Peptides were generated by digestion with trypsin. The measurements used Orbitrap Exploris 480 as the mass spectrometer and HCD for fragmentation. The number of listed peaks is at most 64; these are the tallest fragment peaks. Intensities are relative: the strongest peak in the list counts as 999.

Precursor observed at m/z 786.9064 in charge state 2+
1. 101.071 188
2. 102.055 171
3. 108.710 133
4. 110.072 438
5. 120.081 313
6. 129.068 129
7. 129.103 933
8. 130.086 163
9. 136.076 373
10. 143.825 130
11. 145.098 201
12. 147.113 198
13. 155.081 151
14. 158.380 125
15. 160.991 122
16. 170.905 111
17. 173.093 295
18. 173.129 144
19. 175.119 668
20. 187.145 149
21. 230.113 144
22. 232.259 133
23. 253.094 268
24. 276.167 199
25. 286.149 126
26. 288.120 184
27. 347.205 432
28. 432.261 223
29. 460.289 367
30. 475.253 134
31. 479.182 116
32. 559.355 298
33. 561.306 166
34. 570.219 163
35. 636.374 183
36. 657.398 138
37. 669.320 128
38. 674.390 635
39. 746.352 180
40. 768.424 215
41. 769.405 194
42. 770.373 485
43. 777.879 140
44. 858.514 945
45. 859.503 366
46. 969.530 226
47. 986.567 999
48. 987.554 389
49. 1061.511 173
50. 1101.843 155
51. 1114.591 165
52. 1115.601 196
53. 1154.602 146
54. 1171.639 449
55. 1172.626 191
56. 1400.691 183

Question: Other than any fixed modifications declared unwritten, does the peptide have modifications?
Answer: Negative.

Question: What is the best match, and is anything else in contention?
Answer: TADNGQQALDVLATR
Match probability: 0.99

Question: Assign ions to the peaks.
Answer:
101.071 → imm. Q
145.098 → a(2)
155.081 → b(2)-H2O
173.093 → b(2)
175.119 → y(1)
276.167 → y(2)
288.120 → b(3)
347.205 → y(3)
460.289 → y(4)
559.355 → y(5)
570.219 → b(6)-NH3
674.390 → y(6)
858.514 → y(8)
969.530 → y(9)-NH3
986.567 → y(9)
1171.639 → y(11)

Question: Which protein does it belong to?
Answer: histidine kinase (C3Y92_16535, A0A4V0YR68, Solidesulfovibrio carbinolicus), residues 795 to 809.

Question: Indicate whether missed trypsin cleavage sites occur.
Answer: It has none.

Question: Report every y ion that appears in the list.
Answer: y1, y2, y3, y4, y5, y6, y8, y9 and y11.

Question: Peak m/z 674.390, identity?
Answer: m/z 674.390: y(6), the last 6 residues (DVLATR), charge 1+.